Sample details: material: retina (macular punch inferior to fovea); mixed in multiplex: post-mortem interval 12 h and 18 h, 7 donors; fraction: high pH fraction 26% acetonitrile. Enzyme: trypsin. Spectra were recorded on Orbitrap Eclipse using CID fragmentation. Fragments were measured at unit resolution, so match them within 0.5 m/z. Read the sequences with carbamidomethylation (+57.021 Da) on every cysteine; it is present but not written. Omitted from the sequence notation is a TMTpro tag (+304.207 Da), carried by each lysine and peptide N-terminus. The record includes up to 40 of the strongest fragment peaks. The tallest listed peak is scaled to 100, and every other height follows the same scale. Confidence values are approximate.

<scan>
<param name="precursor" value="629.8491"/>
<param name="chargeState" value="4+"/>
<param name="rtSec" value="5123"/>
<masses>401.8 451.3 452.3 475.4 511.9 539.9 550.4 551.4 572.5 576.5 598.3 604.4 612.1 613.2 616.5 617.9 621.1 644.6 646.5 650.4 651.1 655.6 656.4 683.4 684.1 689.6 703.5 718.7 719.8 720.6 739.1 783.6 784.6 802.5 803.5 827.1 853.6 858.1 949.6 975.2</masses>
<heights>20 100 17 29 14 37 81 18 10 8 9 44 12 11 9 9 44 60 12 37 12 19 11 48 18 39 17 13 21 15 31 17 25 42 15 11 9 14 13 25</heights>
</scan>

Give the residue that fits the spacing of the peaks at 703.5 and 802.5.
The separation is 99.0, consistent with valine (V) at residue mass 99.1.

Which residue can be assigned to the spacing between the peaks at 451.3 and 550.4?
Here the gap is 99.1, a match for valine (V) with its residue mass of 99.1.

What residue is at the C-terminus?
K = lysine.

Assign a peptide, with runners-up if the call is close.
AVLDVFEEGTEASAATAVK (prob. 99%)

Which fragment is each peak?
y1 = 451.3, y2 = 550.4, y8++ = 511.9, y9++ = 576.5, y11++ = 655.6, y12++ = 719.8, y13++ = 784.6, y14++ = 858.1, b2 = 475.4, b4 = 703.5, b5 = 802.5, b6 = 949.6, b7++ = 539.9, b10++ = 683.4, b12++ = 783.6, b13++ = 827.1, y11-H2O++ = 646.5, b11-H2O++ = 739.1, b14-H2O++ = 853.6, b17-H2O++ = 975.2, y3-NH3 or b8++ = 604.4, y1 isotope = 452.3, y2 isotope = 551.4, b5 isotope = 803.5

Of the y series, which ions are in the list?
y1, y2, y8, y9, y11, y12, y13 and y14.

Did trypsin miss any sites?
No missed cleavages.

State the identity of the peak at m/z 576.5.
The m/z 576.5 peak is y9++, meaning the last 9 residues (EASAATAVK), charge 2+.

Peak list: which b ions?
b2, b4, b5, b6, b7, b10, b12 and b13.